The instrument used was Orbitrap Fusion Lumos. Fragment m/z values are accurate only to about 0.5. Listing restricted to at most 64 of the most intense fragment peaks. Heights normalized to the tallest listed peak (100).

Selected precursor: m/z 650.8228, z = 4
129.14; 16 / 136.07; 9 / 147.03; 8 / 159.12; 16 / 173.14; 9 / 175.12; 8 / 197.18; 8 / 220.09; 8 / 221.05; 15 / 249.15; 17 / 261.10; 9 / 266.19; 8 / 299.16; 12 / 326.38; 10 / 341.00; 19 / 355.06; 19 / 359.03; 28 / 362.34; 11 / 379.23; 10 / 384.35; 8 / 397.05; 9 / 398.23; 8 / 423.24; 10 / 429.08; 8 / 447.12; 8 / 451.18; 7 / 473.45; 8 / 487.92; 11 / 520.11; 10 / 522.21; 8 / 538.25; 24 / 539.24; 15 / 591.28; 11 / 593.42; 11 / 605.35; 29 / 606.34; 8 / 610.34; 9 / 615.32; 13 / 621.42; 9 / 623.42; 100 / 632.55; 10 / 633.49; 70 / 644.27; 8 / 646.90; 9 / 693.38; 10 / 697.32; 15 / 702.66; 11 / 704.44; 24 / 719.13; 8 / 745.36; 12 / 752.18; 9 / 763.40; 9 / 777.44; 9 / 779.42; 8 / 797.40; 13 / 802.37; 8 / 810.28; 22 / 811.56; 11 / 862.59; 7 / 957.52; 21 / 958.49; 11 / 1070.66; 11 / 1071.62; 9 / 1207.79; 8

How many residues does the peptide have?
22 amino acid residues.

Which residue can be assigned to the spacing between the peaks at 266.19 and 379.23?
It works out to 113.04, which fits leucine or isoleucine (L/I) (residue mass 113.08).

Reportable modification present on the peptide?
Yes. Reportable: oxidation on M7.

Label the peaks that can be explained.
136.07 is immonium Y; 175.12 is y1; 249.15 is b2-NH3; 266.19 is b2; 379.23 is b3; 522.21 is y4-NH3; 610.34 is y5; 693.38 is a6; 697.32 is y6; 810.28 is y7 or y14++; 957.52 is y8; 958.49 is y8 isotope; 1070.66 is y9; 1071.62 is y9 isotope; 1207.79 is y10

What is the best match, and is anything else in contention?
QHILNDM(+15.99)NPSNLHLFISAYNSR (confidence 99%)

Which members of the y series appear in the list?
y1, y5, y6, y8, y9 and y10.

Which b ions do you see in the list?
b2 and b3.